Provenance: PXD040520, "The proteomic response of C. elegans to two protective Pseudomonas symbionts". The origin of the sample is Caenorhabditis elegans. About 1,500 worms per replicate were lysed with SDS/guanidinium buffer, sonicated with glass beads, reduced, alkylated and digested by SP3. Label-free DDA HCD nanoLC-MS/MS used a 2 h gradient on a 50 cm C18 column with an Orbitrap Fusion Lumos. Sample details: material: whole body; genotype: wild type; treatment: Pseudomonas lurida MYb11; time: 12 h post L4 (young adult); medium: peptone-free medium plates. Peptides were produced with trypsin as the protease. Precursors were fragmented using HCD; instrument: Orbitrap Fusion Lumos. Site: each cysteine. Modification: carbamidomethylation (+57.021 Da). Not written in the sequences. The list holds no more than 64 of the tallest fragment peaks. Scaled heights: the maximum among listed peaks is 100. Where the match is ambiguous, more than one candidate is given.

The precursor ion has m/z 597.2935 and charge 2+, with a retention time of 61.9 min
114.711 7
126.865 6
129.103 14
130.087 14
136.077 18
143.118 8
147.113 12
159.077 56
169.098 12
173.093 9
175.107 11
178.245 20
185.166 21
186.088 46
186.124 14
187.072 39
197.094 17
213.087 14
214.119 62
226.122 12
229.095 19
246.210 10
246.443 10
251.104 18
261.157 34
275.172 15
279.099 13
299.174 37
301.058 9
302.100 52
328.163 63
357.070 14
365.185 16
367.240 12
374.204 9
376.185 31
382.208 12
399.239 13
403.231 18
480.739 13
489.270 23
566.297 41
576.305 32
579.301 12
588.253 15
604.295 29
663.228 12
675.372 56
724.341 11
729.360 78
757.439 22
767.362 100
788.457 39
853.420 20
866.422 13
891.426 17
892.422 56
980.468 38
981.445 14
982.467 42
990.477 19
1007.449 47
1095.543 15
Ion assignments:
- y(1)-H2O, 129.10
- y(1)-NH3, 130.09
- imm. Y, 136.08
- y(1), 147.11
- a(2), 186.12
- b(2)-NH3, 197.09
- b(2), 214.12
- y(2), 261.16
- b(3), 328.16
- y(3), 376.19
- y(4), 489.27
- y(5), 604.30
- y(6), 767.36
- y(7), 866.42
- y(8), 980.47
Sequence: VNNVYDIDNK - secure
Mods: none; Formula: C51H80N14O19; Bond coverage: 8 of 9; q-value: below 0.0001; Source protein: Nuclear export mediator factor NEMF (CELE_Y82E9BR.18, Q9BKR5); Precursor neutral mass: 1192.572 Da; Order not shown by the fragments: V1-N2
Probable second peptide in the scan: DADYYYQGAK (2+), giving b(2) 187.07, y(3) 275.17, b(3) 302.10, y(4) 403.23, y(5) 566.30, y(6) 729.36, y(7) 892.42, y(8) 1007.45